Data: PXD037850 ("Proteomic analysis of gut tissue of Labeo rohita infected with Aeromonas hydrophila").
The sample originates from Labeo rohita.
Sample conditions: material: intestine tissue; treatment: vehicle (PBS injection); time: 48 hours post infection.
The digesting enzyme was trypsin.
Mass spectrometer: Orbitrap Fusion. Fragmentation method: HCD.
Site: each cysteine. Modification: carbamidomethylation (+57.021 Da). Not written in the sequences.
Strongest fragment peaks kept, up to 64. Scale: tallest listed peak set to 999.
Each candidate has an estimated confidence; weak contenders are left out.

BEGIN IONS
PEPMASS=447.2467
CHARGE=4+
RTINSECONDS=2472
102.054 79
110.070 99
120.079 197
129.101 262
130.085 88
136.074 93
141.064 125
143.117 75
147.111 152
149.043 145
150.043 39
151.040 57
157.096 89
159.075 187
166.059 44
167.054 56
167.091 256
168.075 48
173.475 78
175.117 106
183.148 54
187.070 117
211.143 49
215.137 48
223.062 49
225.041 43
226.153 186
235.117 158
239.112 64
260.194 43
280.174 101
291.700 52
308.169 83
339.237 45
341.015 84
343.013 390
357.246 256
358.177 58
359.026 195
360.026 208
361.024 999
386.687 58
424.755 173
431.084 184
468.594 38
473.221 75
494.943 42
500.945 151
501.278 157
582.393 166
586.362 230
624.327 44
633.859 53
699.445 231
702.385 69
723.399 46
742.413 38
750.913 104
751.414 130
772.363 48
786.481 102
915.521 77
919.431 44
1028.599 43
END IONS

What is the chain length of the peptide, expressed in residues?
Its length is 16 residues.

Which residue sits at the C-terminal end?
Lysine (K)

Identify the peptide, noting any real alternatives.
VGEPHTHLEGFPKPLK [0.99]

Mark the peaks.
102.054 (E immonium); 110.070 (H immonium); 120.079 (F immonium); 129.101 (a2+); 130.085 (y1-NH3+); 147.111 (y1+); 157.096 (b2+); 260.194 (y2+); 291.700 (y5++); 339.237 (y3-H2O+); 357.246 (y3+); 468.594 (y12+++); 473.221 (internal-PHTH); 500.945 (y13+++); 501.278 (y13+++ iso1); 582.393 (y5+); 633.859 (y11++); 702.385 (y12++); 750.913 (y13++); 751.414 (y13++ iso1); 786.481 (y7+); 915.521 (y8+); 1028.599 (y9+)

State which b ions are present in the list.
b2.

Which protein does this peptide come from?
Warm-temperature acclimation related 65 kDa protein (Wap 65, A0A0U2GRZ6), residues 164 to 179.

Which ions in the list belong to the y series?
y1, y2, y3, y5, y7, y8, y9, y11, y12 and y13.